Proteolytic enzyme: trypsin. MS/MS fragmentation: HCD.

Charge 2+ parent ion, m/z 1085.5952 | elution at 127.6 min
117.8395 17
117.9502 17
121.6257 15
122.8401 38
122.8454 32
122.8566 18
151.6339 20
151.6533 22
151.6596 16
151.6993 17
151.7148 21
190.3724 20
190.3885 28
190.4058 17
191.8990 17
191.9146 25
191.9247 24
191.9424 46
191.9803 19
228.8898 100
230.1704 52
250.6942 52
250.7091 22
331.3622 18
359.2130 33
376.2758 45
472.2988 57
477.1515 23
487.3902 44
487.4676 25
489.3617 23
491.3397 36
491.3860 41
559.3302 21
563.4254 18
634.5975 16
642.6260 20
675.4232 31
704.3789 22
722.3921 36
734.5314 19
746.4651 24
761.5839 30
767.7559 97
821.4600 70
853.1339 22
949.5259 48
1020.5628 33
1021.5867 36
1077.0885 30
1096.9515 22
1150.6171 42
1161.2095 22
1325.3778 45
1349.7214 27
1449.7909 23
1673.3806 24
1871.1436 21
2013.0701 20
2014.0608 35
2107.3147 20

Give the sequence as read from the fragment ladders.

Precursor m/z = 1085.5952, charge = 2+, neutral mass = 2169.176 Da.

y ladder (C-terminus first), start = water + proton (19.018):
y1 376.2758: +357.2580 = K(+229.16)
y2 489.3617: +113.0859 = L/I
y? 675.4232: +186.0615 = perhaps W, or A + D, or E + G (order unknown)
y? 746.4651: +71.0419 = A
y? 1021.5867: +275.1216 = perhaps F + Q (order unknown)
y? 1150.6171: +129.0304 = E
y? 1349.7214: +199.1043 = perhaps A + Q (order unknown)
MH+ - last y ion: 820.46 = a stretch that the mass alone does not identify

Reading the b ions from the N-terminus, with a proton (1.007) as the start:
b1 359.2130: +358.2057 = E with the terminal +229.16
b2 472.2988: +113.0858 = L/I
b3 559.3302: +87.0314 = S
b4 722.3921: +163.0619 = Y
b5 821.4600: +99.0679 = V
b6 949.5259: +128.0659 = Q
b7 1020.5628: +71.0369 = A

Combined: (tmt)-ELSYVQAE<gap 275.1216>A<gap 186.0615>LK(tmt). These steps give only the mass of each gap. L stands for leucine or isoleucine, which have the same mass.

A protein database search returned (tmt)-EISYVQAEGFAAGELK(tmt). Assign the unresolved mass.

GFA accounts for the 275.1216 gap (calc. 275.127).
GE accounts for the 186.0615 gap (calc. 186.064).
Peptide mass: 2169.172 Da (calculated).

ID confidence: 99%
Peak assignments: 230.1704: intact tag, 359.2130: b1, 376.2758: y1, 472.2988: b2, 489.3617: y2, 559.3302: b3, 675.4232: y4, 704.3789: b4-H2O, 722.3921: b4, 746.4651: y5, 821.4600: b5, 949.5259: b6, 1020.5628: b7, 1021.5867: y8, 1077.0885: prec-NH3 2+, 1150.6171: y9, 1349.7214: y11